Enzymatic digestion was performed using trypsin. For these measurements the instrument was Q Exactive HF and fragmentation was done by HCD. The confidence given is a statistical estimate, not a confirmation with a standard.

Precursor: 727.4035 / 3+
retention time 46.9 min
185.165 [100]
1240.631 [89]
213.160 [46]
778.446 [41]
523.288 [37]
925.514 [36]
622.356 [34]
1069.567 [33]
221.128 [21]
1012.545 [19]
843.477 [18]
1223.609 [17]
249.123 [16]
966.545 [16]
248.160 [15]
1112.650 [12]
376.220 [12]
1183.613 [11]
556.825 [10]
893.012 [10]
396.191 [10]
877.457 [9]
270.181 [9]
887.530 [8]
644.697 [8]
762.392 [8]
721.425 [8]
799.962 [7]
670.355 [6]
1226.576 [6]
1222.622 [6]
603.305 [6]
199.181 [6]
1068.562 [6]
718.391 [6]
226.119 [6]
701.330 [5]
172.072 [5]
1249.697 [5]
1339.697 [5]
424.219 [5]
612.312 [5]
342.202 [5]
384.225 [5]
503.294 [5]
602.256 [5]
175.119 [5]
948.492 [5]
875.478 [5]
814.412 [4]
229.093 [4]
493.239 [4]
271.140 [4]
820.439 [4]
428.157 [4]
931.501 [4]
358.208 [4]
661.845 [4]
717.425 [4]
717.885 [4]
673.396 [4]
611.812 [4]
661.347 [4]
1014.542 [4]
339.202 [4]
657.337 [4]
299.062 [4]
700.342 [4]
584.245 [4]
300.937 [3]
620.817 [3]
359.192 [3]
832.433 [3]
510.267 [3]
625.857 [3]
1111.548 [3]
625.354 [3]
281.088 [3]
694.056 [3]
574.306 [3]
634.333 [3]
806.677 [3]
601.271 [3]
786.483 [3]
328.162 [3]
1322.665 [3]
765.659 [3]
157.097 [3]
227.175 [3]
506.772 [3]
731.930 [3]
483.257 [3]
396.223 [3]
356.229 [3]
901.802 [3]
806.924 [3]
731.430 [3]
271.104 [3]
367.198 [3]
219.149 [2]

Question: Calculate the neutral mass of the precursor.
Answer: That works out to 2179.189 Da: (m/z − 1.00728) × 3.

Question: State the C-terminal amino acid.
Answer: Residue: arginine (R).

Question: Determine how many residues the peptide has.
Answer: Number of residues: 19.

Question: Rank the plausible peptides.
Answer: TFFVSHLVHPQTLAVLQSR
Reliability: 99%
Lower-ranked matches: -

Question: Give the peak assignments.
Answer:
ion	m/z
a2	221.128
y15(2+)	843.477
b2	249.123
y17(2+)	966.545
y10	1112.650
y10(2+)	556.825
y16(2+)	893.012
b3	396.191
y8	887.530
y17(3+)	644.697
y14(2+)	799.962
b9	1068.562
y11	1249.697
y4	503.294
y1	175.119
b8	931.501
y6	673.396
b7	832.433
y11(2+) iso1	625.857
y11(2+)	625.354
b10-H2O(2+)	574.306
y7	786.483
y13(2+) iso1	731.930
y13(2+)	731.430
Probable co-eluting peptide: IVGNGSFGVVFQTK (2+, m/z 726.90): b2 213.160, y2 248.160, b3 270.181, y3 376.220, b4 384.225, y4 523.288, y5 622.356, y6 721.425, y7 778.446, y8 925.514, y9 1012.545, y10 1069.567, y11 1183.613, y12 1240.631, y13 1339.697